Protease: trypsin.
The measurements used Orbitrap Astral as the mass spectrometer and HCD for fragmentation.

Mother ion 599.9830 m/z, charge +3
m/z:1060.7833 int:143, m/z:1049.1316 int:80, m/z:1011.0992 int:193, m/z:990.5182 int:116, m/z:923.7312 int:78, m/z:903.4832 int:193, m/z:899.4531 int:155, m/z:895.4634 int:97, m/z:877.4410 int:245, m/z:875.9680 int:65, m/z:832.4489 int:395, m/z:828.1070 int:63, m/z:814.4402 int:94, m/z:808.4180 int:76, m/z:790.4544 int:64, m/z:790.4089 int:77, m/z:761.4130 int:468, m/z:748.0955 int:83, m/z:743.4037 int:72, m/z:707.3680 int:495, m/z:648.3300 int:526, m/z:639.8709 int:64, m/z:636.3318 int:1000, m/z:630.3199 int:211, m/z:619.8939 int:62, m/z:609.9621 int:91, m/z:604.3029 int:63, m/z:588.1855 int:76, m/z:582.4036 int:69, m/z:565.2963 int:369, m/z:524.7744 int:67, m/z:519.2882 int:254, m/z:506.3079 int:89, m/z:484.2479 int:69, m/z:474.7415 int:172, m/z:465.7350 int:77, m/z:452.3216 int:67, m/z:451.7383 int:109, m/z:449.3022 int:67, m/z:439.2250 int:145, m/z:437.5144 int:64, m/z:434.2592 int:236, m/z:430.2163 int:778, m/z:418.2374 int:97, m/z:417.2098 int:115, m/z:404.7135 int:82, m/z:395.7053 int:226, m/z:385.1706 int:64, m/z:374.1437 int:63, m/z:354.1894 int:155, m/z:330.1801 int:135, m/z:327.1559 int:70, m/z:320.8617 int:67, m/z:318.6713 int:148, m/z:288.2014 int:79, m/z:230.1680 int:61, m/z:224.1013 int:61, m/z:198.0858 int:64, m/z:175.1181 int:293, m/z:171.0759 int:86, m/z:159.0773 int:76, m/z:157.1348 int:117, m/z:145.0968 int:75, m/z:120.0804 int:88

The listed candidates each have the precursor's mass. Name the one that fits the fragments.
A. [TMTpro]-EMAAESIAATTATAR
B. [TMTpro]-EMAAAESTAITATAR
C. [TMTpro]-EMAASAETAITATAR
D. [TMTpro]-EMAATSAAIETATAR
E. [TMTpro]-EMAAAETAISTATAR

D; [TMTpro]-EMAATSAAIETATAR. b and y ion matches: 7 for A, 7 for B, 7 for C, 13 for D and 8 for E.

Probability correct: 0.99
Annotation:
- 636.3318: b3
- 648.3300: y6
- 707.3680: b4
- 761.4130: y7
- 832.4489: y8
- 565.2963: b2
- 175.1181: y1
- 519.2882: y5
- 877.4410: b6-H2O
- 434.2592: b1
- 630.3199: y6-H2O
- 903.4832: y9
- 330.1801: y3-NH3
- 990.5182: y10
- 418.2374: y4
- 814.4402: y8-H2O
- 790.4089: b5-H2O
- 159.0773: internal-SA
- 808.4180: b5
- 743.4037: y7-H2O